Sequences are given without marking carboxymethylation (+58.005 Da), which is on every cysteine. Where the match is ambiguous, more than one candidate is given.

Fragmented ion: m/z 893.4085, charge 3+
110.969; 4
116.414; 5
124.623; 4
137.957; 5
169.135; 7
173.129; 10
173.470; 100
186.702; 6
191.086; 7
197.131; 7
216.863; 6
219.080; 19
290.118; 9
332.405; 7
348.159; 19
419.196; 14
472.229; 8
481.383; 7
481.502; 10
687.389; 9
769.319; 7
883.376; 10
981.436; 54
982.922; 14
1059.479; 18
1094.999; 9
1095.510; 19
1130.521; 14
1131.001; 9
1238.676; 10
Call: SIM[+15.9949]AAAGVPVVEGYHGEDQSDQCLK [90%]
Molecular formula: C112H176N30O42S2
Theoretical neutral mass: 2677.2000 Da
Precursor error: +1.4 ppm
Cleavages seen: 7 of 24
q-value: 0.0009
Protein: Methylcrotonoyl-CoA carboxylase subunit alpha, mitochondrial (MCCC1, Q96RQ3)
Residues: 168-192
Residues whose order the peaks leave open: S1-M3, G7-V8, P9-V10, V11-E12, G13-K25
Peak assignments: 769.319 is y13(2+), 883.376 is y15(2+), 981.436 is y17(2+), 1059.479 is y19(2+), 1094.999 is y20(2+), 1130.521 is y21(2+), 348.159 is b3, 419.196 is b4, 472.229 is b5-18, 173.129 is a2, 290.118 is M[+15.9949]AA internal, 1095.510 is y20(2+) iso1

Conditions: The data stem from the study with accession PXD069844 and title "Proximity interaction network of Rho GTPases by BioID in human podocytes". The sample was prepared from Homo sapiens. Sample details: material: immortalized podocytes, streptavidin pulldown; treatment: BioID bait Rac1; genotype: nucleotide-free mutant. Protease for the digest: trypsin. Instrument of acquisition: Orbitrap Fusion.